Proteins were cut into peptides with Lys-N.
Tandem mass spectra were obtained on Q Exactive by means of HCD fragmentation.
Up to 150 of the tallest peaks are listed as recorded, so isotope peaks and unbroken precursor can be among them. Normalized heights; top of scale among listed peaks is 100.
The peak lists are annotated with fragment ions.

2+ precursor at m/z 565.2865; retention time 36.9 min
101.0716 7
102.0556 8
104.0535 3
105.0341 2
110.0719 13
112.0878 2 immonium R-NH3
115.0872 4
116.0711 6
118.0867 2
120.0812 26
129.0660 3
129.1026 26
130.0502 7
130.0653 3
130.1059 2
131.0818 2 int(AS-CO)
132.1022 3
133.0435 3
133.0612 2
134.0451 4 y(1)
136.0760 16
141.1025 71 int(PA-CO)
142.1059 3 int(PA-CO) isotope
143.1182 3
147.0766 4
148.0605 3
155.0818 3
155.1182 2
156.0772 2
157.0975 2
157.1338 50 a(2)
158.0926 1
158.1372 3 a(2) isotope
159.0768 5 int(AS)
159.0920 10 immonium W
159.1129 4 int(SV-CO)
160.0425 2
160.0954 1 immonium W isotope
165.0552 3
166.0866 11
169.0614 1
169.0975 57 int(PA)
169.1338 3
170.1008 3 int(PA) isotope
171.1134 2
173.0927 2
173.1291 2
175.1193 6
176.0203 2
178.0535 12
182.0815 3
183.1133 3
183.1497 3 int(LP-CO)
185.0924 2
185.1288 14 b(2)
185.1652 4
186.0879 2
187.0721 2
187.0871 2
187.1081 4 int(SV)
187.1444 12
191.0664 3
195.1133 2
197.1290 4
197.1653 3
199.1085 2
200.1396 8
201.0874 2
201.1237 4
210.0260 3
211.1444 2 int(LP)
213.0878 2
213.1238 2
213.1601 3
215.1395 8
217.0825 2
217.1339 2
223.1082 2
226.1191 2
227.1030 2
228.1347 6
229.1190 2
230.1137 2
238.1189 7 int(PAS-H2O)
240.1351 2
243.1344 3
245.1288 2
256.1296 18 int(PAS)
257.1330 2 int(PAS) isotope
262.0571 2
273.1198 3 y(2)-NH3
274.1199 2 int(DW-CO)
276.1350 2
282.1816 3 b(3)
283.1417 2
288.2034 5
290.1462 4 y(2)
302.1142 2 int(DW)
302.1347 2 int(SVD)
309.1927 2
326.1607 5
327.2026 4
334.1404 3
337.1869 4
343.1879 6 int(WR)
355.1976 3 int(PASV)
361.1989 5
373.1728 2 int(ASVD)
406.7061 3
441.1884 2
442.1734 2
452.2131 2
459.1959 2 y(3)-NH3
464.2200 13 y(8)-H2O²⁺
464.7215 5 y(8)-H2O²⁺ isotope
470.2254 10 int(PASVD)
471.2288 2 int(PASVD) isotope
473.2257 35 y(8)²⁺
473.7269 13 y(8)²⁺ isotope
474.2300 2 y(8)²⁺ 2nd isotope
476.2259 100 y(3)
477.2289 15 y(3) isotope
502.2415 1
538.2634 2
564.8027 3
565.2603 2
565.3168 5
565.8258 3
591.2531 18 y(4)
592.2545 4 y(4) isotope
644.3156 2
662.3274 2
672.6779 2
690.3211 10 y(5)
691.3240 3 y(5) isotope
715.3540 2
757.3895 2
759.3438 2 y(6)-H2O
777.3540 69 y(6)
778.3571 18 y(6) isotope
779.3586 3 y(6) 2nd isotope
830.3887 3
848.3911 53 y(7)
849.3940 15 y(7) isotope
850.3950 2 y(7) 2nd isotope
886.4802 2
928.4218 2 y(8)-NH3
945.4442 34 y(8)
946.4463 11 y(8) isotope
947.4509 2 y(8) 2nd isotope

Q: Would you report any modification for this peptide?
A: No, none to report.

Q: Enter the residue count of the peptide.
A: Peptide length = 10 residues.

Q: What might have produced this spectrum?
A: ALPASVDWRD
Estimated confidence: very strong, 99%
Other possibilities: none

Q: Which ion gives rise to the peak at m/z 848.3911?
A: m/z 848.3911 is y(7): the last 7 residues (ASVDWRD), charge 1+.

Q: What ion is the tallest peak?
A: The signal at m/z 476.2259 corresponds to y(3), namely the last 3 residues (WRD), charge 1+.

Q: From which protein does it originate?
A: Cathepsin L (A0A1I8GYX4), residues 198 to 207 (not unique: other genes encoding it, 5).

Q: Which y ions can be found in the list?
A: y1, y2, y3, y4, y5, y6, y7 and y8.